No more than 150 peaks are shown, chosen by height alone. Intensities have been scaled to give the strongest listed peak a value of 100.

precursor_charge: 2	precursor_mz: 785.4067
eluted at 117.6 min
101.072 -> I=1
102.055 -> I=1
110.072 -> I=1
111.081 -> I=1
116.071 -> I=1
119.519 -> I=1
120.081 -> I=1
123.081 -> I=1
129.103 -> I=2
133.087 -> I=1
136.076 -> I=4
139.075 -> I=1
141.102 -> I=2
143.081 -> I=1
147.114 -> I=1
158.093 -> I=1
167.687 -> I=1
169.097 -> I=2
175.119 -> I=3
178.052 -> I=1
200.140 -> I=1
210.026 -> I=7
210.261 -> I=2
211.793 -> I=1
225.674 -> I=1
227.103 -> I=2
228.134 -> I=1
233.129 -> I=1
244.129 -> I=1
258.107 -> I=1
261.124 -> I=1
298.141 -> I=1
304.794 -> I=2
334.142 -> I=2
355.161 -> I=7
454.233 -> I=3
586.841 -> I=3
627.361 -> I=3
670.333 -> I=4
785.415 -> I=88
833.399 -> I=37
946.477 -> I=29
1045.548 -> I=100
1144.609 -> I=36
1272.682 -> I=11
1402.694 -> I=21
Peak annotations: y1 +R 175.119; y5 670.333; y6 +Y 833.399; y7 +L 946.477; y8 +V 1045.548; y9 +V 1144.609; y10 +Q 1272.682; b2 +AP 169.097; b3 +E 298.141; y1-NH3 158.093; a2 141.102; QV-CO internal 200.140; PE internal 227.103; QV internal 228.134; EQ internal 258.107; PEQ internal 355.161; PEQV internal 454.233; Imm-Q 101.072; Imm-E 102.055; Imm-F 120.081; Imm-Y 136.076
First choice: APEQVVLYFNAYR
Confidence: very high
Modifications: none
Chemical formula: C74H108N18O20
Share of listed intensity explained: 64%
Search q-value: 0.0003
Protein match: Flagellar associated protein (CHLRE_02g081050v5, A0A2K3E0J7)
Residues: 269-281
Species: Chlamydomonas reinhardtii
Measured neutral mass: 1568.799 Da

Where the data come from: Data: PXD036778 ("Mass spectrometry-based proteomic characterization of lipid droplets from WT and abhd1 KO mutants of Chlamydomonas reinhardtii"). Sample species: Chlamydomonas reinhardtii. Sample conditions: material: isolated lipid droplets; treatment: nitrogen starvation; genotype: abhd1-2 knockout. Protease for the digest: trypsin. MS/MS acquired on Q Exactive HF.